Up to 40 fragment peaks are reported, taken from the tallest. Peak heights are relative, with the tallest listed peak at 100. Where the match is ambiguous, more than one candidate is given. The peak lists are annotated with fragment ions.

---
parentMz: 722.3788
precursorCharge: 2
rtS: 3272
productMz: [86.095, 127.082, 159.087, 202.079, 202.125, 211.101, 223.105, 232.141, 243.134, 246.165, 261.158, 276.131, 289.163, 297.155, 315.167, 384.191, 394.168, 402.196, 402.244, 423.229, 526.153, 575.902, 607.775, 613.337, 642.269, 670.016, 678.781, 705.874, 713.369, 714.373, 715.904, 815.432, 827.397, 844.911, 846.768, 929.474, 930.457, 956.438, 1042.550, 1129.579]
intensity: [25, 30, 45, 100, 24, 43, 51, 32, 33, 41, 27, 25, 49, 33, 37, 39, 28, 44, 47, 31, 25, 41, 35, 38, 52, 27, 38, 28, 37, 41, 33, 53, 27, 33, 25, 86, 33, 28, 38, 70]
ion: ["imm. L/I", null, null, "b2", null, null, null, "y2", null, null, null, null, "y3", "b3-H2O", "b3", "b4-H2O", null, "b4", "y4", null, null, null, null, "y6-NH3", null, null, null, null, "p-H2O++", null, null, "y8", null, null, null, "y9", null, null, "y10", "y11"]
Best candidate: NSLSLNGQLDIGGR
Assignment confidence: confident
Next best: n/a
Mods: none
Monoisotopic mass: 1442.7478 Da
Mass error: -3.3 ppm
Explained intensity: 46%
Bonds covered: 8 of 13
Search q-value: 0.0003
Protein match: RNA-binding protein 39 (L484_008358, W9S5F8)
Protein positions: 249-262
Neutral mass: 1442.743 Da

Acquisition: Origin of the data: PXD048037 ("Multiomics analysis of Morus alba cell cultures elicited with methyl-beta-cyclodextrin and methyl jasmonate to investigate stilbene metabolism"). Material from Morus alba was analysed. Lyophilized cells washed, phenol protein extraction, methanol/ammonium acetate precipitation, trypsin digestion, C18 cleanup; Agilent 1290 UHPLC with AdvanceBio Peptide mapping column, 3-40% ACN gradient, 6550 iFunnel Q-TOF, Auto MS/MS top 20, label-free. Recorded for this sample: material: suspension culture cells; extract: total protein, phenol extraction, tryptic digest. Digestion enzyme: trypsin. The instrument was 6550 iFunnel Q-TOF LC/MS, and the fragmentation method was CID.